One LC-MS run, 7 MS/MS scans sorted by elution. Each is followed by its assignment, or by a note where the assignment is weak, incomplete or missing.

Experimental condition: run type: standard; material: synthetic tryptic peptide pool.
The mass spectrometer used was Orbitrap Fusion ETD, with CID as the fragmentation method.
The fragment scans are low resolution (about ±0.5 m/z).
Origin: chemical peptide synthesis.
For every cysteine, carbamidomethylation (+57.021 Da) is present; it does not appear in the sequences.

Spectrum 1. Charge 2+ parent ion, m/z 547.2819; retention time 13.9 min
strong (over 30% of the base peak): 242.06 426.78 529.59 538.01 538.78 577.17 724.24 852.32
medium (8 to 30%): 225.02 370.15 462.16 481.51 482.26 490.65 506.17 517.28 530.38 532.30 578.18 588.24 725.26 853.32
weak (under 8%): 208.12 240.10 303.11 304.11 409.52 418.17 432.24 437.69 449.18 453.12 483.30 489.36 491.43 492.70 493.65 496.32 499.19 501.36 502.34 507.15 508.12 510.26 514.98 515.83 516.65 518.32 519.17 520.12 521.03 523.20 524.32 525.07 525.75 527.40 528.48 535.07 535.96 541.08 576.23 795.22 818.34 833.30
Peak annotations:
- 449.18: y4
- 506.17: y5
- 577.17: y6
- 724.24: y7
- 852.32: y8
- 426.78: y8 2+
- 490.65: y9 2+
- 242.06: b2
- 370.15: b3
- 517.28: b4
- 588.24: b5
- 225.02: b2-NH3
- 499.19: b4-H2O
- 538.01: precursor-H2O 2+
- 507.15: y5 isotope
- 518.32: b4 isotope
- 578.18: y6 isotope
- 725.26: y7 isotope
- 853.32: y8 isotope
Possible identities:
- IQKFAGCGGR | 99%
Modifications: only the fixed ones; Formula: C46H76N16O13S; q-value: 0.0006

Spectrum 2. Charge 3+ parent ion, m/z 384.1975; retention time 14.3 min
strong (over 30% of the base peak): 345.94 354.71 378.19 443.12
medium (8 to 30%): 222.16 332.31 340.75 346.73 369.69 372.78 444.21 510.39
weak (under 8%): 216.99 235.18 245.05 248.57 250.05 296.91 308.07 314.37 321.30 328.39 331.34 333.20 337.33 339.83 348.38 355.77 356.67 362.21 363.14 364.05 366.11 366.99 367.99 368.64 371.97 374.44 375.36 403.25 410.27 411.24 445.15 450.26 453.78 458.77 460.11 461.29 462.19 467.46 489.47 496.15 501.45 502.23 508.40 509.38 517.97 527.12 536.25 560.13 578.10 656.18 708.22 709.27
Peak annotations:
- 345.94: y3
- 443.12: y4
- 222.16: y4 2+
- 321.30: y6 2+
- 453.78: y8 2+
- 510.39: y9 2+
- 340.75: y9 3+
- 708.22: b6
- 354.71: b6 2+
- 378.19: precursor-H2O 3+
- 444.21: y4 isotope
- 709.27: b6 isotope
Possible identities:
- MLHQPTPGNR | 90%
Modifications: none; Formula: C48H79N17O14S; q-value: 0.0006

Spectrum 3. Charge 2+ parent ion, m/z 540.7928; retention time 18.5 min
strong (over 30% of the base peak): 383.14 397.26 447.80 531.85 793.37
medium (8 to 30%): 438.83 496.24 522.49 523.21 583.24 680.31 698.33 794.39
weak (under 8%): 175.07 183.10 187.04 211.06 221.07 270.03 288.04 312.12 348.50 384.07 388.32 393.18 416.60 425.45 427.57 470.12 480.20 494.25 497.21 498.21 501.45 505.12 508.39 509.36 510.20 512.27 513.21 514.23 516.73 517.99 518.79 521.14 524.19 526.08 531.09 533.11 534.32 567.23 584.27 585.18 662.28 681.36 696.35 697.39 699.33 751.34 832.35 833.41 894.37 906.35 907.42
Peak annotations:
- 175.07: y1
- 312.12: y2
- 383.14: y3
- 496.24: y4
- 583.24: y5
- 696.35: y6
- 793.37: y7
- 397.26: y7 2+
- 894.37: y8
- 447.80: y8 2+
- 512.27: y9 2+
- 187.04: b2
- 288.04: b3
- 498.21: b5
- 585.18: b6
- 698.33: b7
- 906.35: b9
- 438.83: y8-H2O 2+
- 270.03: b3-H2O
- 480.20: b5-H2O
- 567.23: b6-H2O
- 680.31: b7-H2O
- 751.34: b8-H2O
- 531.85: precursor-H2O 2+
- 384.07: y3 isotope
- 497.21: y4 isotope
- 584.27: y5 isotope
- 681.36: b7-H2O isotope
- 697.39: y6 isotope
- 699.33: b7 isotope
- 794.39: y7 isotope
- 907.42: b9 isotope
Possible identities:
- GETPISIAHR | 99%
Modifications: none; Formula: C46H77N15O15; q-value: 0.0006

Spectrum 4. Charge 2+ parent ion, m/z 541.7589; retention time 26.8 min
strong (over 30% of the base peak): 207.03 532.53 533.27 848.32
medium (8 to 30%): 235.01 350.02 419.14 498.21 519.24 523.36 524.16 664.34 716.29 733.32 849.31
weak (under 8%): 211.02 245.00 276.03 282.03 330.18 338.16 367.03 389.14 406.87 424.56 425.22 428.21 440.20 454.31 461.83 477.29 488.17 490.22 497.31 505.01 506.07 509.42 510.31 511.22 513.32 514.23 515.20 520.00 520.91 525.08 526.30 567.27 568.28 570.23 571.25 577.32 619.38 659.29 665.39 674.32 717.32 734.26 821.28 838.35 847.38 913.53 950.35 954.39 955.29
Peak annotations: -
Possible identities: no reliable match

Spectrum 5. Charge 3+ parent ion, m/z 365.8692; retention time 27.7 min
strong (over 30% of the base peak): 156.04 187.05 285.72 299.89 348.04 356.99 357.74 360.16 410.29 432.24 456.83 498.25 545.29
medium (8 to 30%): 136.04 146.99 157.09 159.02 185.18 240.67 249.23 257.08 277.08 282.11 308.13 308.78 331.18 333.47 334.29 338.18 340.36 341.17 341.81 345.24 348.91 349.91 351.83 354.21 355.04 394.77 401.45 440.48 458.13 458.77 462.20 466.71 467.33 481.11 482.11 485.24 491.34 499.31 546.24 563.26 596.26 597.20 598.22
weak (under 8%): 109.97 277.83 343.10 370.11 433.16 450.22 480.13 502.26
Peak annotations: -
Possible identities: no peptide assigned

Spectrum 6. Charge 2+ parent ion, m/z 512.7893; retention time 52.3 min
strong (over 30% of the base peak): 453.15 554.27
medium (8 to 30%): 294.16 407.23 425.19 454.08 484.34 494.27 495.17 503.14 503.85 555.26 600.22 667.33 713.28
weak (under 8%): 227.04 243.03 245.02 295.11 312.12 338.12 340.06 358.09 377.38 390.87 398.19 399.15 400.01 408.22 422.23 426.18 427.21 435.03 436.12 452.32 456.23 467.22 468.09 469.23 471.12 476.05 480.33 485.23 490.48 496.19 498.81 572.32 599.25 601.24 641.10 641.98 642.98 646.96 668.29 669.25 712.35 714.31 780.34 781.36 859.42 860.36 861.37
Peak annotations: -
Possible identities: not identified

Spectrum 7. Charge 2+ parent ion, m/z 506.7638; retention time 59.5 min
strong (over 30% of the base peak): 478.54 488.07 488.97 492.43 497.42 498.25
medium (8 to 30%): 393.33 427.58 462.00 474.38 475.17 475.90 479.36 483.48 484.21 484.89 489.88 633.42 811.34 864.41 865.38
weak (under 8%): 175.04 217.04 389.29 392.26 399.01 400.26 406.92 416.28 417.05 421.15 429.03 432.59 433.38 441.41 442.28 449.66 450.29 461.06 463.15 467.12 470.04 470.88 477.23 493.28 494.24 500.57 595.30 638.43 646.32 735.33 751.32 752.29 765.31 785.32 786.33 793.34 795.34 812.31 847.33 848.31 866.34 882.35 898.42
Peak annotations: -
Possible identities: not identified